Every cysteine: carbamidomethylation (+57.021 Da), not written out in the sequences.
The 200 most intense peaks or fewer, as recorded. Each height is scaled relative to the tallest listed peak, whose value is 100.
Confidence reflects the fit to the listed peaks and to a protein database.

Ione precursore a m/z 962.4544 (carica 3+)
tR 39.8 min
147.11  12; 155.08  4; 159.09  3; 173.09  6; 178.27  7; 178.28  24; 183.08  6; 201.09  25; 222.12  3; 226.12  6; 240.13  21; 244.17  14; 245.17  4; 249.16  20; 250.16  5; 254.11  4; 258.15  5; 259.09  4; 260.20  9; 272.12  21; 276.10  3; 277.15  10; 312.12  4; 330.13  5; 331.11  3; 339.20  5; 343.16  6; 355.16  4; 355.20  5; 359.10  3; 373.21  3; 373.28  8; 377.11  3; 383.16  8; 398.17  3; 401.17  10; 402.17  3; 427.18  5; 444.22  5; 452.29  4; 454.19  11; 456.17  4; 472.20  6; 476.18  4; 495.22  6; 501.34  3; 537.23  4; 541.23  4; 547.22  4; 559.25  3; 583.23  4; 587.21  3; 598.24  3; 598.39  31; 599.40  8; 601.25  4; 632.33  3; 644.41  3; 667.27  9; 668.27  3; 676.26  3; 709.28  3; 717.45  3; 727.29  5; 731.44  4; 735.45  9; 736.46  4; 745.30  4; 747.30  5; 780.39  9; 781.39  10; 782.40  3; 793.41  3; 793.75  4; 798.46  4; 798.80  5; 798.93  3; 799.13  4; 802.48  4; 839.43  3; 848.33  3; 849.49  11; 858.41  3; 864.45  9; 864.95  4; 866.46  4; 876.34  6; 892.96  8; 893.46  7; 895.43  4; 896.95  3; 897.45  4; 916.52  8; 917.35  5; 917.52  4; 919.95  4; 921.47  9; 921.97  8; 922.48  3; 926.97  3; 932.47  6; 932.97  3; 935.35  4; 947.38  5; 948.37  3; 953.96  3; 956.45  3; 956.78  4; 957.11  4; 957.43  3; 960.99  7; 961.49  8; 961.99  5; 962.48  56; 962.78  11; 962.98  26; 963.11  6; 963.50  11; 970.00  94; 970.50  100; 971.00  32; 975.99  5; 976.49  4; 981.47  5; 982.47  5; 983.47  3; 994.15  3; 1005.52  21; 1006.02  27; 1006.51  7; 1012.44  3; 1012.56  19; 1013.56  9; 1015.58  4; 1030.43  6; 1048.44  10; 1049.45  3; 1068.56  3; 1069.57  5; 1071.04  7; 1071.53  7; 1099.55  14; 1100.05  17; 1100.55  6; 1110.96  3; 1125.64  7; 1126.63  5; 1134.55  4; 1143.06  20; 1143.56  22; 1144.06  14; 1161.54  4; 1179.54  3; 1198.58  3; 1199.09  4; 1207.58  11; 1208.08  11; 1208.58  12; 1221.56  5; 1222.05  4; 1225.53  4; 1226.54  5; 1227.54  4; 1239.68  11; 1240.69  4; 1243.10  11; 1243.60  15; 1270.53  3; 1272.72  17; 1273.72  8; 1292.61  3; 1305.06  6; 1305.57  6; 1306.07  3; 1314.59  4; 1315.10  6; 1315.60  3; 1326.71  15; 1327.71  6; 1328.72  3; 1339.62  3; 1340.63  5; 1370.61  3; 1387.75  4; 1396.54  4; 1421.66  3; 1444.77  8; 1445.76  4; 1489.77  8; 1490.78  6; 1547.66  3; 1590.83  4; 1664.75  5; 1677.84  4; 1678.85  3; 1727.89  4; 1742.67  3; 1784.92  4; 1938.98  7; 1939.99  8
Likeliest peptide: EAAEAESGMAPGGPGEGDGSLVNASRDLLK
Match confidence: 99%
Modifications: none
Chemical formula: C118H193N35O47S
Calculated monoisotopic mass: 2884.3509 Da
Precursor mass error: -3.3 ppm
Intensity explained: 53%
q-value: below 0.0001
Taxon: Homo sapiens
Order taken from the database: E1-A2, P14-E16, G19-L21, R26-D27
Assigned peaks:
| m/z | ion |
|---|---|
| 147.11 | y1 |
| 260.20 | y2 |
| 373.28 | y3 |
| 644.41 | y5 |
| 731.44 | y6 |
| 802.48 | y7 |
| 916.52 | y8 |
| 1015.58 | y9 |
| 1272.72 | y12 |
| 1387.75 | y13 |
| 1444.77 | y14 |
| 1727.89 | y17 |
| 864.45 | y17^2+ |
| 1784.92 | y18 |
| 892.96 | y18^2+ |
| 921.47 | y19^2+ |
| 1938.98 | y20 |
| 970.00 | y20^2+ |
| 1005.52 | y21^2+ |
| 1071.04 | y22^2+ |
| 1099.55 | y23^2+ |
| 1143.06 | y24^2+ |
| 1207.58 | y25^2+ |
| 1243.10 | y26^2+ |
| 201.09 | b2 |
| 272.12 | b3 |
| 401.17 | b4 |
| 472.20 | b5 |
| 601.25 | b6 |
| 745.30 | b8 |
| 876.34 | b9 |
| 947.38 | b10 |
| 1134.55 | y24-NH3^2+ |
| 1198.58 | y25-H2O^2+ |
| 183.08 | b2-H2O |
| 254.11 | b3-H2O |
| 383.16 | b4-H2O |
| 454.19 | b5-H2O |
| 583.23 | b6-H2O |
| 727.29 | b8-H2O |
| 173.09 | a2 |
| 956.45 | precursor-H2O^3+ |
| 155.08 | internal-PG |
| 226.12 | internal-APG |
| 240.13 | internal-GSL-H2O |
| 258.15 | internal-GSL |
| 276.10 | internal-SGM |
| 312.12 | internal-EAE-H2O |
| 330.13 | internal-EAE |
| 343.16 | internal-AAEA |
| 456.17 | internal-PGEGD |
| 495.22 | internal-PGGPGE |
| 402.17 | b4 isotope |
| 864.95 | y17^2+ isotope |
| 893.46 | y18^2+ isotope |
| 917.52 | y8 isotope |
| 921.97 | y19^2+ isotope |
| 922.48 | y19^2+ 2nd isotope |
| 948.37 | b10 isotope |
| 956.78 | precursor-H2O^3+ isotope |
| 957.11 | precursor-H2O^3+ 2nd isotope |
| 970.50 | y20^2+ isotope |
| 971.00 | y20^2+ 2nd isotope |
| 1006.02 | y21^2+ isotope |
| 1006.51 | y21^2+ 2nd isotope |
| 1071.53 | y22^2+ isotope |
| 1100.05 | y23^2+ isotope |
| 1100.55 | y23^2+ 2nd isotope |
| 1143.56 | y24^2+ isotope |
| 1144.06 | y24^2+ 2nd isotope |
| 1199.09 | y25-H2O^2+ isotope |
| 1208.08 | y25^2+ isotope |
| 1208.58 | y25^2+ 2nd isotope |
| 1243.60 | y26^2+ isotope |
| 1273.72 | y12 isotope |
| 1939.99 | y20 isotope |

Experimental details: Species listed for the study: Homo sapiens and Mus musculus. The sample was digested using trypsin. Acquisition details: instrument Orbitrap Fusion Lumos, fragmentation HCD.